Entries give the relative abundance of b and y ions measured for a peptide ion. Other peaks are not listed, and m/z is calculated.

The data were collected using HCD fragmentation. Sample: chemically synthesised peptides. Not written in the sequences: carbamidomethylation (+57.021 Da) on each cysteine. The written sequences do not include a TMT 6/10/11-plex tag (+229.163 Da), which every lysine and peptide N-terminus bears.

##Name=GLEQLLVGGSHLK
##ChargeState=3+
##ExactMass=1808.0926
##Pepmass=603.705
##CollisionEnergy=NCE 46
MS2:
287.192; I=800 = b1
313.713; I=900 = y3(2+)
357.229; I=100 = y4(2+)
376.276; I=4900 = y1
400.276; I=2200 = b2
414.250; I=300 = y6(2+)
463.785; I=100 = y7(2+)
489.360; I=4500 = y2
529.318; I=5698 = b3
626.419; I=800 = y3
657.377; I=10000 = b4
713.451; I=300 = y4
770.472; I=4199 = y5
827.494; I=1100 = y6
883.545; I=1100 = b6
926.562; I=400 = y7
982.613; I=200 = b7
1039.646; I=200 = y8

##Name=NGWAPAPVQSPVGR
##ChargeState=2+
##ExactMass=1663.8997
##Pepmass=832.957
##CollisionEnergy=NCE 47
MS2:
175.119; I=4099 = y1
232.140; I=1300 = y2
331.209; I=400 = y3
344.213; I=7700 = b1
401.235; I=10000 = b2
428.262; I=3000 = y4
515.294; I=1300 = y5
587.314; I=5801 = b3
643.352; I=600 = y6
658.351; I=5298 = b4
742.421; I=300 = y7
755.404; I=600 = b5
826.441; I=2100 = b6
839.473; I=1000 = y8
910.510; I=300 = y9
1007.563; I=1200 = y10
1078.600; I=400 = y11

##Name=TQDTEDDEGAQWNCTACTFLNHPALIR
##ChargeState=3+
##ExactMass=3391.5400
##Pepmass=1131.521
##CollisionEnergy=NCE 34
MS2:
175.119; I=2000 = y1
288.203; I=600 = y2
401.287; I=600 = y3
459.276; I=500 = b2
472.324; I=500 = y4
569.377; I=10000 = y5
574.303; I=3000 = b3
675.351; I=800 = b4
706.436; I=2600 = y6
804.394; I=800 = b5
820.479; I=2400 = y7
919.421; I=3701 = b6
933.563; I=1200 = y8
1034.448; I=4099 = b7
1080.631; I=2100 = y9
1163.490; I=1899 = b8
1181.679; I=2400 = y10
1220.512; I=2200 = b9
1291.549; I=4099 = b10
1341.710; I=800 = y11
1412.747; I=900 = y12
1419.607; I=2200 = b11

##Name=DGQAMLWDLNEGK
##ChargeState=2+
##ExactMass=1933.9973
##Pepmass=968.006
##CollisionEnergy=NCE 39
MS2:
345.197; I=6201 = b1
376.276; I=3000 = y1
402.219; I=2800 = b2
433.297; I=8101 = y2
530.277; I=8501 = b3
562.340; I=3000 = y3
601.314; I=9502 = b4
676.383; I=3301 = y4
732.355; I=10000 = b5
789.467; I=5498 = y5
845.439; I=5298 = b6
904.494; I=2900 = y6
1031.518; I=1300 = b7
1090.573; I=2600 = y7
1146.545; I=4600 = b8
1203.657; I=1200 = y8
1259.629; I=600 = b9
1334.698; I=800 = y9
1373.672; I=500 = b10
1405.735; I=500 = y10
1502.715; I=400 = b11
1590.815; I=300 = y12

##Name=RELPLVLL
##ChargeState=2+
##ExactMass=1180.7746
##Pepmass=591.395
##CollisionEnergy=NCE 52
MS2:
132.102; I=600 = y1
245.186; I=600 = y2
344.254; I=3101 = y3
363.229; I=10000 = b4(2+)
386.271; I=2500 = b1
419.771; I=1500 = b5(2+)
469.305; I=200 = b6(2+)
515.314; I=2200 = b2
628.398; I=1500 = b3
725.451; I=1100 = b4
838.535; I=1200 = b5

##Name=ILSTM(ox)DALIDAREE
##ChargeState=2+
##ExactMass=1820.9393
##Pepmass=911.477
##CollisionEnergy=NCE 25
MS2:
343.254; I=2700 = b1
433.204; I=300 = y3
456.338; I=1600 = b2
504.241; I=10000 = y4
543.370; I=600 = b3
619.268; I=600 = y5
644.418; I=300 = b4
773.429; I=600 = b12(2+)
837.950; I=600 = b13(2+)
845.436; I=400 = y7
906.480; I=2400 = b6
916.473; I=2700 = y8
977.518; I=400 = b7
1031.500; I=400 = y9
1090.602; I=500 = b8
1203.686; I=300 = b9
1318.713; I=2000 = b10
1366.615; I=400 = y12
1479.700; I=400 = y13